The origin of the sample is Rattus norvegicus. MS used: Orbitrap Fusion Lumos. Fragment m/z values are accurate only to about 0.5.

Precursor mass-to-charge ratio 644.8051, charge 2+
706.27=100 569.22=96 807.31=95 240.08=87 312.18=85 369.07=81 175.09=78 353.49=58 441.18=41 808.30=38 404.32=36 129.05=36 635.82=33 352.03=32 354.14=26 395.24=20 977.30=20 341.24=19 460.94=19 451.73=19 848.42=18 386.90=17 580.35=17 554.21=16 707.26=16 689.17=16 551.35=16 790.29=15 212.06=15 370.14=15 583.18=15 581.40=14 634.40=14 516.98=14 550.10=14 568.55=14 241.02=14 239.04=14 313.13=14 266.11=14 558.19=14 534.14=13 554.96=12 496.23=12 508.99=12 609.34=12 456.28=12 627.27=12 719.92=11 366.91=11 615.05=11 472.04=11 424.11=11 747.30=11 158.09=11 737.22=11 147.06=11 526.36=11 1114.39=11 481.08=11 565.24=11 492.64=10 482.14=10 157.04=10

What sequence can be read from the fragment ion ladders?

In neutral form, the 2+ precursor at m/z 644.8051 has a mass of 1287.596 Da.

Start at 19.018 (water plus a proton) and follow the y series from the C-terminus:
y1 175.09: +156.07 = R
y2 312.18: +137.09 = H
y3 441.18: +129.00 = E
y4 569.22: +128.04 = K/Q
y5 706.27: +137.05 = H
y6 807.31: +101.04 = T
Gap from the last y ion to MH+: 481.29 = an unread stretch

Beginning at a proton (1.007), read the b ions from the N-terminus:
b ion 240.08: +239.07 = an unread stretch
b ion 369.07: +128.99 = E
b ion 482.14: +113.07 = L/I
b ion 583.18: +101.04 = T
b ion 848.42: +265.24 = possibly H + K/Q (order not shown)
b ion 977.30: +128.88 = E
b ion 1114.39: +137.09 = H
The whole peptide (MH+ - H2O) lies 156.20 above the last b ion, matching R

Partial sequence: <gap 239.07>ELTH(K/Q)EHR. Mass does not tell L from I, so L stands for either.

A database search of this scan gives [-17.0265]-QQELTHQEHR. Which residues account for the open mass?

- [-17.0265]-QQ: calculated 239.091, observed 239.07
Total: 1287.596 Da calculated, 1287.596 Da from the precursor.

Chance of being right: 99%
Annotated peaks: 157.04: y1-H2O, 158.09: y1-NH3, 175.09: y1, 212.06: a2, 240.08: b2, 312.18: y2, 352.03: b3-NH3, 353.49: y5++, 369.07: b3, 370.14: b3 iso1, 404.32: y6++, 424.11: y3-NH3, 441.18: y3, 460.94: y7++, 482.14: b4, 565.24: b5-H2O, 569.22: y4, 583.18: b5, 635.82: prec-H2O++, 706.27: y5, 707.26: y5 iso1, 790.29: y6-NH3, 807.31: y6, 808.30: y6 iso1, 848.42: b7, 977.30: b8, 1114.39: b9